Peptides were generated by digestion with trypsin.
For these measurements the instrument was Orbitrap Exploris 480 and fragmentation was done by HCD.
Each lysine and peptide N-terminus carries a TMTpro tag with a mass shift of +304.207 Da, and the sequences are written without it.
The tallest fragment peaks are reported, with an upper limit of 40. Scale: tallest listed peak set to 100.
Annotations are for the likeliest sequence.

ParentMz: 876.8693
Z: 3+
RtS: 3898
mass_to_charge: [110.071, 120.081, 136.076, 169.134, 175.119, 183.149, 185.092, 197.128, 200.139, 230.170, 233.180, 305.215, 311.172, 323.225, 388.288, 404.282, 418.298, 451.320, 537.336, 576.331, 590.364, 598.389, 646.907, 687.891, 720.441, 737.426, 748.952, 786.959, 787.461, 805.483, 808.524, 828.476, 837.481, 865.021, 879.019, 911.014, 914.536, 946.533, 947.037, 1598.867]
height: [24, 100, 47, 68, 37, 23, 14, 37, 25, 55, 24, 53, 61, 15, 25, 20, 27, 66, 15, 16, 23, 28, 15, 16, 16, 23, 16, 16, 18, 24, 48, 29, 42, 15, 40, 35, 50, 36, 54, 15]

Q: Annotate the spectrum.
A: imm(F) at 120.08, intact tag at 305.22, b1 at 418.30, y1 at 451.32, b5++ at 590.36, y2 at 598.39, b6++ at 646.91, b7++ at 720.44, b8++ at 748.95, y4 at 808.52

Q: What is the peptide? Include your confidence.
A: IAKEEIFGPVQPLFK
Reliability: high

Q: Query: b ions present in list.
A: b1, b5, b6, b7 and b8.

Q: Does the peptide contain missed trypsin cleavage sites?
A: 1, namely after K3.

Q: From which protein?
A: Aldehyde dehydrogenase X, mitochondrial (ALDH1B1, P30837), residues 412 to 426.